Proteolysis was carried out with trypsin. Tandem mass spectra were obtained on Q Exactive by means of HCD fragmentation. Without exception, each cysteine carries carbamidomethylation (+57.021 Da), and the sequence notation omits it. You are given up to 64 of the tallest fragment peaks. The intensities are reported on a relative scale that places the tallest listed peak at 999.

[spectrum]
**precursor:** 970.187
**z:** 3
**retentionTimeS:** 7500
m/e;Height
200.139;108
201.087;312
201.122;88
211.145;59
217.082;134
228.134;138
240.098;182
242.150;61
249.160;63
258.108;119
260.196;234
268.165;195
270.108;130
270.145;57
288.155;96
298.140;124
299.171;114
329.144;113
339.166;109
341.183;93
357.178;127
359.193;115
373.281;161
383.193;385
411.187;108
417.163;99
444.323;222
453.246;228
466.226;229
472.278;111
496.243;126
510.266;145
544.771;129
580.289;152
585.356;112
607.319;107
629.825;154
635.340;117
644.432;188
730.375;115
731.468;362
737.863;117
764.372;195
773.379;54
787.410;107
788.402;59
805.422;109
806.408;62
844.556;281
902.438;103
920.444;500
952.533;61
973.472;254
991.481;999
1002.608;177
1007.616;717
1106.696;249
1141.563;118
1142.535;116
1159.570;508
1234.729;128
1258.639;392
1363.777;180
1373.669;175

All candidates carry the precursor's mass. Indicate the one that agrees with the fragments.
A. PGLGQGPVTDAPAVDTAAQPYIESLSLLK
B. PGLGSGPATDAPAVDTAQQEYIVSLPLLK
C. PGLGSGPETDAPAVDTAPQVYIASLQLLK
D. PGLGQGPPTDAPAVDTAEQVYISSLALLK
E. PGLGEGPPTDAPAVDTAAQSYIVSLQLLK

D
Counting the matched b and y ions gives 6 for A, 3 for B, 3 for C, 20 for D and 4 for E.

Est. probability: 99%
Fragment ions:
* 200.14 = int(QV-CO)
* 201.09 = int(AE)
* 201.12 = int(IS)
* 217.08 = int(TD)
* 228.13 = int(QV)
* 240.10 = int(EQ-H2O)
* 258.11 = int(EQ)
* 260.20 = y2
* 268.17 = b3
* 270.15 = int(ISS-H2O)
* 288.16 = int(ISS)
* 299.17 = int(LGQ)
* 329.14 = int(AEQ)
* 339.17 = int(EQV-H2O)
* 357.18 = int(EQV)
* 359.19 = int(SSLA)
* 373.28 = y3
* 383.19 = int(PAVD)
* 411.19 = int(PPTD)
* 417.16 = int(DTAE)
* 444.32 = y4
* 453.25 = b5
* 510.27 = b6
* 607.32 = b7
* 644.43 = y6
* 731.47 = y7
* 787.41 = b9-H2O
* 788.40 = b9-NH3
* 805.42 = b9
* 844.56 = y8
* 902.44 = b10-H2O
* 920.44 = b10
* 973.47 = b11-H2O
* 991.48 = b11
* 1007.62 = y9
* 1106.70 = y10
* 1141.56 = b13-H2O
* 1142.54 = b13-NH3
* 1159.57 = b13
* 1234.73 = y11
* 1258.64 = b14
* 1363.78 = y12
* 1373.67 = b15